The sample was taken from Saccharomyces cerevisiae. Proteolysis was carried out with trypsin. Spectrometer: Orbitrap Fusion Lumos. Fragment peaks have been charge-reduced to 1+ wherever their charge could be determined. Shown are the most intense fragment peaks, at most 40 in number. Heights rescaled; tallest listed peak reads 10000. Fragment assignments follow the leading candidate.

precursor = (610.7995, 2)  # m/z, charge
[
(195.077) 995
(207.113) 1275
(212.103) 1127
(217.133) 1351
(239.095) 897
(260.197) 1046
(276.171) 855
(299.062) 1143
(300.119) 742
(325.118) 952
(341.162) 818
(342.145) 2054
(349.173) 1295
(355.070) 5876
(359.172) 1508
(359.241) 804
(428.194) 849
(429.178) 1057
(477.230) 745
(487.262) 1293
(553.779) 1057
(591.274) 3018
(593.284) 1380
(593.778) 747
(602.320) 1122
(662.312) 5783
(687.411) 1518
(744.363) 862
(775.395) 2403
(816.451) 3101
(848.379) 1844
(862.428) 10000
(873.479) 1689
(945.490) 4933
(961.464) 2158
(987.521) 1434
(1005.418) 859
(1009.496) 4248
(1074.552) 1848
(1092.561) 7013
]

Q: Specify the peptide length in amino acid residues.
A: A total of 11 residues.

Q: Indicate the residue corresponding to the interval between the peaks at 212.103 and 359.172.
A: Delta = 147.069; match: phenylalanine (F) (residue mass 147.068).

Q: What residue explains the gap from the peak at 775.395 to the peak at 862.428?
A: Here the gap is 87.033, a match for serine (S) with its residue mass of 87.032.

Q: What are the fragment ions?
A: 349.173 [y3], 477.230 [y4], 591.274 [y5], 662.312 [y6], 775.395 [y7], 862.428 [y8], 1009.496 [y9], 553.779 [y10++], 212.103 [b2], 359.172 [b3], 744.363 [b7], 195.077 [b2-NH3], 341.162 [b3-H2O], 342.145 [b3-NH3], 428.194 [b4-H2O], 429.178 [b4-NH3]

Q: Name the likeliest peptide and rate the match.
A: NPFSIANQSDK
Est. probability: 0.99
Alternatives: none close